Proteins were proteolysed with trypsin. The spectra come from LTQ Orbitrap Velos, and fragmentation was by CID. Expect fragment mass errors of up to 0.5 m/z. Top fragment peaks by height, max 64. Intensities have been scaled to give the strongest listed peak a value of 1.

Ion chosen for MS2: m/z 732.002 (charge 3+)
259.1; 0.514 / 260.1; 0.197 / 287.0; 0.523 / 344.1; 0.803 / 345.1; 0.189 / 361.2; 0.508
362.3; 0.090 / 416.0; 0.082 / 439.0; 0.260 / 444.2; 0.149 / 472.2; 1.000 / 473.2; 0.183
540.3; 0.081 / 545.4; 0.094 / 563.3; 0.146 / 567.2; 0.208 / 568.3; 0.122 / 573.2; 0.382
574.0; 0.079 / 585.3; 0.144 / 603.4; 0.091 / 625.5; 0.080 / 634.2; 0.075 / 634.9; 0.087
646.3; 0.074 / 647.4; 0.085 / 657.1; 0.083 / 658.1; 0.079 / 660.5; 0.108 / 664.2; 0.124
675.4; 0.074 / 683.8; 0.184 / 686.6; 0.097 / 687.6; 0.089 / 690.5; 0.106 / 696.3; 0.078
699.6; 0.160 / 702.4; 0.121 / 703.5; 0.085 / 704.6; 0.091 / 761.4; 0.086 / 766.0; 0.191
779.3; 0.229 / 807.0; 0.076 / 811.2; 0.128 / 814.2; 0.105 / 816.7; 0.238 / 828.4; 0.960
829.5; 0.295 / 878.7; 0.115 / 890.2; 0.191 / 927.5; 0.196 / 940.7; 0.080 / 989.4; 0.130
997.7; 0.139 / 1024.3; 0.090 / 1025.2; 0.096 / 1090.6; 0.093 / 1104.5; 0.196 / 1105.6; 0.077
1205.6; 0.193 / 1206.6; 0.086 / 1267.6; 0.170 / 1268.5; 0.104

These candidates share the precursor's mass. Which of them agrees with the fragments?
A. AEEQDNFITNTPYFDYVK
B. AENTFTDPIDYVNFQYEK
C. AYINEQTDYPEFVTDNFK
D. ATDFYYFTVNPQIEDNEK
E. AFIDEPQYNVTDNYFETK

Choice B (AENTFTDPIDYVNFQYEK). Series b and y, matched ions: 5 for A, 20 for B, 2 for C, 2 for D and 3 for E.

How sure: high, 99%
Identified fragments:
a3: 287.0
b5: 563.3
y4: 567.2
y9^2: 603.4
b11-H2O^2: 625.5
b11^2: 634.2
b6-H2O: 646.3
b6: 664.2
b12^2: 683.8
y5-H2O: 696.3
b7-H2O: 761.4
y12^2: 766.0
b7: 779.3
y13^2: 816.7
y6: 828.4
y6 13C: 829.5
b15^2: 878.7
y14^2: 890.2
y7: 927.5
y15^2: 940.7
b9: 989.4
y16^2: 997.7
y8: 1090.6
b10: 1104.5
b10 13C: 1105.6
y9: 1205.6
y9 13C: 1206.6
b11: 1267.6
b11 13C: 1268.5